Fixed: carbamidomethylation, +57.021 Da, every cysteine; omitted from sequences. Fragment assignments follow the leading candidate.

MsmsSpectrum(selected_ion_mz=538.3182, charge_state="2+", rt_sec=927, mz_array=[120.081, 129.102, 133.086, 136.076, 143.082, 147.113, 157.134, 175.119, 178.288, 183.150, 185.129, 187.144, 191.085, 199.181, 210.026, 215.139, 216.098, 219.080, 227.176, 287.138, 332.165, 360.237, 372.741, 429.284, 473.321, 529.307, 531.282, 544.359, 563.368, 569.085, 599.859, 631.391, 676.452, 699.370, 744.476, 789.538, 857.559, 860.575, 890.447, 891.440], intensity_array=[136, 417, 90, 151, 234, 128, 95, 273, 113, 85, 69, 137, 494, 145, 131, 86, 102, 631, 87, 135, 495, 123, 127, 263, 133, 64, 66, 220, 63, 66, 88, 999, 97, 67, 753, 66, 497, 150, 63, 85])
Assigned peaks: [(175.119, "y1+"), (360.237, "y3+"), (473.321, "y4+"), (544.359, "y5+"), (631.391, "y6+"), (744.476, "y7+"), (372.741, "y7++"), (857.559, "y8+"), (429.284, "y8++"), (219.080, "b2+"), (332.165, "b3+"), (191.085, "a2+"), (157.134, "internal-AI-CO"), (185.129, "internal-AI"), (199.181, "internal-LL-CO"), (227.176, "internal-LL")]
Hits:
1. SMLLSAIGKR (0.99)
Mods: none; Formula: C46H86N14O13S; Monoisotopic mass: 1074.6219 Da; Cleavages seen: 7 of 9; Source protein: ATP-binding cassette sub-family F member 2 (Abcf2, Q99LE6); Position in protein: 130-139; Organism: Mus musculus; Observed mass: 1074.622 Da; Order not shown by the fragments: S1-M2, G8-K9

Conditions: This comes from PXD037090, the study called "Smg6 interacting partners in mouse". The sample material stems from Mus musculus. The sample: material: chromatoid body from testis; genotype: control (Smg6 floxed, Ngn3-Cre negative); extract: DDX4 immunoprecipitation (chromatoid body isolation). Digestion protease: trypsin. MS/MS on LTQ Orbitrap Elite, fragmentation by HCD.